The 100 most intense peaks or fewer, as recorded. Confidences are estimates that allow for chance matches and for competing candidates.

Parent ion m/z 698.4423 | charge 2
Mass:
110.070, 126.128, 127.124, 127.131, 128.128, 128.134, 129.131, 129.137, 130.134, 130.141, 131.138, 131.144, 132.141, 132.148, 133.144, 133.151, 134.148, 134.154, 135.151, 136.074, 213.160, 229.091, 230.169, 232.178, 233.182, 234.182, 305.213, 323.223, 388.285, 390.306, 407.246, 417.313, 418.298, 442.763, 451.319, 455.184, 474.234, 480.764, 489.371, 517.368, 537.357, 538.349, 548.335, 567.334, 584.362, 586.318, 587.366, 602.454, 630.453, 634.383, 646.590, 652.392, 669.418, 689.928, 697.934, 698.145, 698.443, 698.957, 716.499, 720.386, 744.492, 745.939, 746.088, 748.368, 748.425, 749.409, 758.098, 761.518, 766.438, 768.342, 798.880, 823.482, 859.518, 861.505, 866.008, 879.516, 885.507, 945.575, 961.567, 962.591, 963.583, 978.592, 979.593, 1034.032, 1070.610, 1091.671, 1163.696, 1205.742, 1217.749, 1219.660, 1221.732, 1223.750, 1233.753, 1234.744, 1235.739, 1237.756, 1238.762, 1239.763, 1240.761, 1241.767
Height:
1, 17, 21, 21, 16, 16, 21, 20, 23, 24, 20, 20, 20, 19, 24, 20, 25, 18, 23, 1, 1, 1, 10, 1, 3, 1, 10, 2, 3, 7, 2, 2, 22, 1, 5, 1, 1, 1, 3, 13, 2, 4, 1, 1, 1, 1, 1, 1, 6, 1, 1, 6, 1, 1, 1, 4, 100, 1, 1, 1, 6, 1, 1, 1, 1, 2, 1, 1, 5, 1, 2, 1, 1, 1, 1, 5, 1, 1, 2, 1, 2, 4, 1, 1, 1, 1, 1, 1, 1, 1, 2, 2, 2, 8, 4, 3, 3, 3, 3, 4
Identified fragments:
* 126.13 = reporter
* 127.12 = reporter
* 127.13 = reporter
* 128.13 = reporter
* 128.13 = reporter
* 129.13 = reporter
* 129.14 = reporter
* 130.13 = reporter
* 130.14 = reporter
* 131.14 = reporter
* 131.14 = reporter
* 132.14 = reporter
* 132.15 = reporter
* 133.14 = reporter
* 133.15 = reporter
* 134.15 = reporter
* 134.15 = reporter
* 135.15 = reporter
* 213.16 = int. VL
* 229.09 = int. NN
* 305.21 = whole tag
* 390.31 = a1
* 418.30 = b1
* 451.32 = y1
* 489.37 = a2
* 517.37 = b2
* 538.35 = y2
* 602.45 = a3
* 630.45 = b3
* 634.38 = y3-18
* 652.39 = y3
* 689.93 = precursor-17^2
* 698.44 = precursor^2
* 716.50 = a4
* 744.49 = b4
* 748.43 = y4-18
* 749.41 = y4-17
* 766.44 = y4
* 861.51 = y5-18
* 879.52 = y5
* 945.58 = b6
* 961.57 = y6-17
* 978.59 = y6
* 979.59 = y6 isotope
Best hit: (tmtpro)-LVLNNSK(tmtpro), 99%
Formula: C50[13C]14H112N12[15N]4O17
Monoisotopic mass: 1394.8742 Da
Mass error: -3.0 ppm
Intensity explained: 85%
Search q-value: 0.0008
Protein: Tubulin-specific chaperone cofactor E-like protein (TBCEL, Q5QJ74)
Location: 131-137
Organism: Homo sapiens

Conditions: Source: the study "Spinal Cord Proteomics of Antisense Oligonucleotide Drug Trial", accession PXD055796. Source organism: Homo sapiens. The enzyme used for digestion was trypsin. Instrument: Orbitrap Astral; fragmentation: HCD.